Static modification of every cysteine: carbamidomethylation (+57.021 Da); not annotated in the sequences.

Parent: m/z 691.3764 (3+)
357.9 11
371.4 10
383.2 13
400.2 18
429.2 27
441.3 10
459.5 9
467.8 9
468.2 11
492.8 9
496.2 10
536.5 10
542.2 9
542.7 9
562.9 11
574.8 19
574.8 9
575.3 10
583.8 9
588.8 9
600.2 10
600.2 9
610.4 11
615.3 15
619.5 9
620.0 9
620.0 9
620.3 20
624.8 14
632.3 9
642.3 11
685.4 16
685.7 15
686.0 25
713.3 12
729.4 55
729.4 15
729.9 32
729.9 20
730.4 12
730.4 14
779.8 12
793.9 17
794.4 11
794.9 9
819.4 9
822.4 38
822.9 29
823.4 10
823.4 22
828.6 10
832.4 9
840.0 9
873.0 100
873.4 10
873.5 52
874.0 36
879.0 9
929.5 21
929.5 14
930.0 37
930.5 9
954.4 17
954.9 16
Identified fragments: y5 620.3 | y10^2 574.8 | y13^2 +PLV 729.4 | y14^2 +E 793.9 | y15^2 +G 822.4 | y16^2 +T 873.0 | y17^2 +L 930.0 | b4 429.2 | b6 +GE 615.3 | b5-18 468.2
Top candidate: DVLTGEPLVPWSSAFGLKR [0.90]
Modified residues: none | Calculated mass: 2071.1102 Da | Precursor error: -1.4 ppm | Share of listed intensity explained: 31% | Bonds covered: 7 of 18 | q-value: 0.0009 | Measured neutral mass: 2071.107 Da | Order not fixed by the main ion series: D1-V2, P7-V9, P10-A14, F15-R19

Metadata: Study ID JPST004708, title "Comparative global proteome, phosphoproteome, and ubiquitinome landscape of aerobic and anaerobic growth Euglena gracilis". The sample was sourced from Euglena gracilis. Digestion was done with trypsin. Fragments were measured at unit resolution, so match them within 0.5 m/z.